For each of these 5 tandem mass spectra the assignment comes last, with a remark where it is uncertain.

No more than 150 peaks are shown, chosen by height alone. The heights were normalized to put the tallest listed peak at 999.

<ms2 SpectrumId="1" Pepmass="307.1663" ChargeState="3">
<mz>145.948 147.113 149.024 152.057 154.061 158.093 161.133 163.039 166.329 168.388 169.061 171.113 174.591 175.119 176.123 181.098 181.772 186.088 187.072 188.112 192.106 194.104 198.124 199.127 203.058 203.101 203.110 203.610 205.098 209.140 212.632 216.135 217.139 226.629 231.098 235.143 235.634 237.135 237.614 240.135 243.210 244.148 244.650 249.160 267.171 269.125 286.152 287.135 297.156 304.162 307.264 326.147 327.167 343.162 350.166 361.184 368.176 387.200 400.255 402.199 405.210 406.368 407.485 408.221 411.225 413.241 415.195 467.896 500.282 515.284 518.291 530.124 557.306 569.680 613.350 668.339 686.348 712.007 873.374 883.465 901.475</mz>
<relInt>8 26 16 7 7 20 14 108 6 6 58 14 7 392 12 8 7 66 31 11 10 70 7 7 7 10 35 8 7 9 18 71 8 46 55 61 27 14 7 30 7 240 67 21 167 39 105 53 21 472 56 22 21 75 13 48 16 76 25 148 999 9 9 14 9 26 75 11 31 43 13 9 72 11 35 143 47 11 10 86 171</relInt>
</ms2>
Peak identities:
y(1) +R: 175.119
y(2) +E: 304.162
y(3) +T: 405.210
y(3)^2: 203.110
y(4) +L: 518.291
b(2) +SK: 216.135
b(4) +EG: 402.199
b(5) +L: 515.284
y(1)-NH3: 158.093
y(2)-H2O: 286.152
y(2)-NH3: 287.135
y(3)-H2O: 387.200
y(3)-H2O^2: 194.104
y(4)-H2O: 500.282
y(5)-H2O: 557.306
y(6)-H2O: 686.348
y(7)-NH3^2: 408.221
b(2)-H2O: 198.124
b(3)-H2O: 327.167
int EG-H2O: 169.061
int GL: 171.113
int EG: 187.072
int TE-CO: 203.101
int TE: 231.098
y(1)+i: 176.123
y(3)^2+i: 203.610
b(2)+i: 217.139
Top candidate: SKEGLTER (almost certain, 99%)
Calculated mass: 918.4771 Da; Organism: Mus musculus; Order not shown by the fragments: S1-K2, E3-G4

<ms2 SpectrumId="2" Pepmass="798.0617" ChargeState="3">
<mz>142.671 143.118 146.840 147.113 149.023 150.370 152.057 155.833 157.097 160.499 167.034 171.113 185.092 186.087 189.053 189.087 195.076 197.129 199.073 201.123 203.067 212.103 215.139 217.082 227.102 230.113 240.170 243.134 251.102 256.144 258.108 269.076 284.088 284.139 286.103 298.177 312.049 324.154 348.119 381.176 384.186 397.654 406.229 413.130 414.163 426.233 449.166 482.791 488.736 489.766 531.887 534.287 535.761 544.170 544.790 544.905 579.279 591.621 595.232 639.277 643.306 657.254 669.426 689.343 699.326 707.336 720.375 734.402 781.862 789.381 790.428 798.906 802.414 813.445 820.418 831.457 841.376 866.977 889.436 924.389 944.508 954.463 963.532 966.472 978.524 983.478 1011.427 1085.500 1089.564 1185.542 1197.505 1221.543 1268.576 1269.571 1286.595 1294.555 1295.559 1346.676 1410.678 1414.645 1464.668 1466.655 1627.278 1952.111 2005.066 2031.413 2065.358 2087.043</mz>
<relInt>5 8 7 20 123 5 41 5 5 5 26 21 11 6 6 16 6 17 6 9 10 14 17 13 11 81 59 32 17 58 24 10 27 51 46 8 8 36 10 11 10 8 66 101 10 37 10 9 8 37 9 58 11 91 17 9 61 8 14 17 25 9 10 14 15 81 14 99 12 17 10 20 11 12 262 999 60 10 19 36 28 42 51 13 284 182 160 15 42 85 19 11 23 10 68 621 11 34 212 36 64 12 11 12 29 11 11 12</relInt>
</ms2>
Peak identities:
y(1) +K: 147.113
y(4) +STA: 406.229
y(5) +Q: 534.287
y(7) +SL: 734.402
y(8) +P: 831.457
y(9) +F: 978.524
y(9)^2: 489.766
y(19)^3: 689.343
b(4): 384.186
b(7) +PPE: 707.336
b(8) +I: 820.418
b(9) +Y: 983.478
b(11) +SD: 1185.542
b(12) +T: 1286.595
b(13) +Q: 1414.645
y(2)-NH3: 201.123
y(8)-H2O: 813.445
y(10)-NH3: 1089.564
y(10)-H2O^2: 544.790
b(8)-H2O: 802.414
b(12)-H2O: 1268.576
a(2): 171.113
int PS-CO: 157.097
int PS: 185.092
int QG: 186.087
int ST: 189.087
int DT-H2O: 199.073
int SD: 203.067
int TQ-H2O: 212.103
int EI-CO: 215.139
int DT: 217.082
int PE: 227.102
int TQ: 230.113
int EI: 243.134
int YS: 251.102
int PSL: 298.177
int PPE: 324.154
int GPPE: 381.176
int PSLQ: 426.233
b(12)-H2O+i: 1269.571
Top candidate: TPQGPPEIYSDTQFPSLQSTAK (highly likely, 95%)
Calculated mass: 2391.1594 Da; Organism: Mus musculus; Order not shown by the fragments: T1-Q3, P5-E7, S10-D11, S16-L17, S19-A21

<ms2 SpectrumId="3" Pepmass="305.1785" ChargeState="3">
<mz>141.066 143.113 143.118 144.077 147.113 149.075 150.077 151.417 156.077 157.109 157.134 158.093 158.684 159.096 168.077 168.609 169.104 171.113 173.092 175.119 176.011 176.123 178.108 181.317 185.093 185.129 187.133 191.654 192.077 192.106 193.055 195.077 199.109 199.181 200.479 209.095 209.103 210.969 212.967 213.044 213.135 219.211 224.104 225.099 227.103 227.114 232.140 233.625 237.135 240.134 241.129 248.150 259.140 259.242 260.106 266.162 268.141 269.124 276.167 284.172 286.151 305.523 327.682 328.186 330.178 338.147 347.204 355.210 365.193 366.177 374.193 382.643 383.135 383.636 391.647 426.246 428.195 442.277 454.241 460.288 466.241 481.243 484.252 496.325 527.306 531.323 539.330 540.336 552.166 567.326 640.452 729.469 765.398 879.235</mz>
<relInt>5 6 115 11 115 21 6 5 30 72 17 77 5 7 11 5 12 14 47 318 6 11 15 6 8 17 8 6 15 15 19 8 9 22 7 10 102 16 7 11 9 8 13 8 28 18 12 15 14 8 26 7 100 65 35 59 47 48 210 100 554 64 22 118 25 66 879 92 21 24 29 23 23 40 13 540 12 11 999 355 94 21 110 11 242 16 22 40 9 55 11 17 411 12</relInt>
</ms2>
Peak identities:
y(1) +R: 175.119
y(2) +T: 276.167
y(3) +A: 347.204
y(4) +L: 460.288
y(5) +A: 531.323
b(2) +RE: 286.151
b(3)^2 +P: 192.106
b(4) +A: 454.241
b(5) +L: 567.326
y(1)-H2O: 157.109
y(1)-NH3: 158.093
y(2)-NH3: 259.140
y(3)-NH3: 330.178
y(4)-H2O: 442.277
b(2)-H2O: 268.141
b(2)-NH3: 269.124
b(3)-H2O: 365.193
b(3)-NH3: 366.177
a(3): 355.210
a(4): 426.246
a(5): 539.330
int AL-CO: 157.134
int AT: 173.092
int AL: 185.129
int EP-CO: 199.109
int EP: 227.103
y(1)-NH3+i: 159.096
y(1)+i: 176.123
Top candidate: REPALATR (almost certain, 99%)
Calculated mass: 912.5141 Da; Organism: Mus musculus; Order not shown by the fragments: R1-E2

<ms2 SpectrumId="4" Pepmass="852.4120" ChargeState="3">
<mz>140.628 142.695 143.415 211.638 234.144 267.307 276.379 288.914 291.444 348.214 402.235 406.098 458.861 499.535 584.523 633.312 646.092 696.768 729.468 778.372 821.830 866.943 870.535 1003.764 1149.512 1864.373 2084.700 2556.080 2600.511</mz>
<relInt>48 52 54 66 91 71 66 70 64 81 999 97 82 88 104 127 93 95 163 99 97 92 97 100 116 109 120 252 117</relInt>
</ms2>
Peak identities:
y(2) +SK: 234.144
y(4) +PA: 402.235
y(8): 870.535
Top candidate: NGPGFHNDMDGNSTIQELLIPASK (about even, 60%); something else (about even, 40%)

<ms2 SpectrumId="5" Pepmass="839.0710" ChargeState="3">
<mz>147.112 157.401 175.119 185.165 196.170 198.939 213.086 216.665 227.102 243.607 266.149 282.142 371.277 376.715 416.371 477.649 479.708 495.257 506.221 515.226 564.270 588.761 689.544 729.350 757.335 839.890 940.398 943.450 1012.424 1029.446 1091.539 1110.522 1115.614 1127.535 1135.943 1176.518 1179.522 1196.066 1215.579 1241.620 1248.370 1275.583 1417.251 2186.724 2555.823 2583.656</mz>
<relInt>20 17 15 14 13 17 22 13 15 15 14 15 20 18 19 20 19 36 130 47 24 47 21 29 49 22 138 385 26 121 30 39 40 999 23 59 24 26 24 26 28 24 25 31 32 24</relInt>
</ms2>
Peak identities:
y(1) +K: 147.112
y(4) +SNF: 495.257
y(8): 943.450
y(10) +PS: 1127.535
y(10)^2: 564.270
b(7): 757.335
b(10) +NSA: 1029.446
b(11) +F: 1176.518
b(12) +V: 1275.583
b(9)-H2O: 940.398
b(10)-NH3: 1012.424
int PSP: 282.142
Top candidate: NPSSEEINSAFVIPSPTSYSNFK (highly likely, 90%)
Calculated mass: 2514.1914 Da; Organism: Mus musculus; Order not shown by the fragments: N1-I7, N8-A10, P14-S15, P16-Y19, S20-F22

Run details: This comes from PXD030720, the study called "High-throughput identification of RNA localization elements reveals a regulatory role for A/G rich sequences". Organism(s): Mus musculus. The study identifies RNA sequence elements in mouse 3′ UTRs that direct transcripts to neurites, using a massively parallel reporter assay in neuronal cell lines. Proteins binding the identified localization elements were found by pull-down with desthiobiotinylated RNA probes from lysates of differentiated CAD or N2a cells, followed by LC-MS/MS. Digested with trypsin. Acquired on Q Exactive HF. Charge deconvolution was applied to those fragments whose charge was readable.